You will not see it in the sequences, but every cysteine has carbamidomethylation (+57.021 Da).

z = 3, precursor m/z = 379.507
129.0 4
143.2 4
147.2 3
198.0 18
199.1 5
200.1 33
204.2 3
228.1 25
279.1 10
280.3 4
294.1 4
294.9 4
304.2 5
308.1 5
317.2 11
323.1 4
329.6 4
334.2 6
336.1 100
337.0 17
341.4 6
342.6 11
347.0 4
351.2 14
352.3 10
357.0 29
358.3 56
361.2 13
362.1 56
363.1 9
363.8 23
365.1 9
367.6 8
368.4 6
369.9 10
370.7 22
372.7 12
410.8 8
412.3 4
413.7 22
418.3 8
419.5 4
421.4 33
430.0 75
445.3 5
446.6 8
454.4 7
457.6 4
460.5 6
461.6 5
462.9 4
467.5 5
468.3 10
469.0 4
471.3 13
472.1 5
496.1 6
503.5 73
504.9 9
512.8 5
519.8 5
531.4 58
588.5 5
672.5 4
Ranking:
1. MM[Oxidation]WSMHVAK, moderate, 80%
2. M[Oxidation]MWSMHVAK, very weak, 20%
Organism: Mus musculus
Matched peaks (top candidate):
mz,ion
147.2,y1 +K
317.2,y3 +VA
454.4,y4 +H
228.1,y4 2+
672.5,y6 +SM
430.0,y7 2+ +W
503.5,y8 2+ +M[Oxidation]
336.1,y8 3+
279.1,b2 +MM[Oxidation]
342.6,b5 2+ +WSM
410.8,b6 2+ +H
200.1,y2-H2O

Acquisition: Source organism: Mus musculus. Cleaved with trypsin. Fragmentation: CID; instrument: LTQ Orbitrap Elite. Fragments were measured at unit resolution, so match them within 0.5 m/z.